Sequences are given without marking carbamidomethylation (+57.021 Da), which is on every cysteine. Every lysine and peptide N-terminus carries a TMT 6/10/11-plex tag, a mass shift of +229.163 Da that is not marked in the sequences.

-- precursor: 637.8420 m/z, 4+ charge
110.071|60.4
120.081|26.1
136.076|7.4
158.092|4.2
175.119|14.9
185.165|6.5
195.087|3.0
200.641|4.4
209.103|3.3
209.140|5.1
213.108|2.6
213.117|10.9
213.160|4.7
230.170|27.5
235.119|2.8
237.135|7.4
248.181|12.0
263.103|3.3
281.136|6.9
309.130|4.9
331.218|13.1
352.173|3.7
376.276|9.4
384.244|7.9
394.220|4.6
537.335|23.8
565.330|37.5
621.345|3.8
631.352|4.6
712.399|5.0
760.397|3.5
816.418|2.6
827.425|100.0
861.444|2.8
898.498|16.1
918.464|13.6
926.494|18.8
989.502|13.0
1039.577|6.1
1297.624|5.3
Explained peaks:
imm. H 110.07
imm. F 120.08
y(1)-NH3 158.09
y(1) 175.12
internal-VI-CO 185.17
internal-GH 195.09
internal-HA 209.10
internal-VI 213.16
cleaved tag 230.17
internal-PH 235.12
internal-FD 263.10
internal-GGGH 309.13
b(1) 331.22
a(3) 537.34
b(3) 565.33
y(7) 631.35
b(4) 712.40
y(8) 760.40
b(5) 827.43
y(9) 861.44
a(6) 898.50
y(10) 918.46
b(6) 926.49
y(11) 989.50
b(7) 1039.58
y(15) 1297.62
Candidates, best first:
* TPHFDVIVIGGGHAGTEAATAAAR - 99%
Calculated monoisotopic mass: 2547.3397 Da | Precursor mass error: -0.3 ppm | Backbone bonds with an ion: 13 of 23 | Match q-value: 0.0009 | Protein's organism: Homo sapiens | Measured neutral mass: 2547.339 Da

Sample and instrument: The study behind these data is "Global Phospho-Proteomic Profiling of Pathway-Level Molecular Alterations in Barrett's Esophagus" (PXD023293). The sample was sourced from Homo sapiens. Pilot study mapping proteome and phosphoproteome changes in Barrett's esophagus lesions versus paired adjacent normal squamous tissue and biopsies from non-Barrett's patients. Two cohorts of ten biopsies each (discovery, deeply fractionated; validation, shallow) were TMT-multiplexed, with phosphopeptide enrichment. Experimental condition: material: esophageal biopsy; multiplexed: Barrett's esophagus, paired adjacent normal and non-Barrett's control biopsies. Proteins were digested with trypsin. Data were collected on Q Exactive HF-X. Processing: isotope clusters collapsed and converted to charge 1; other peaks left as measured.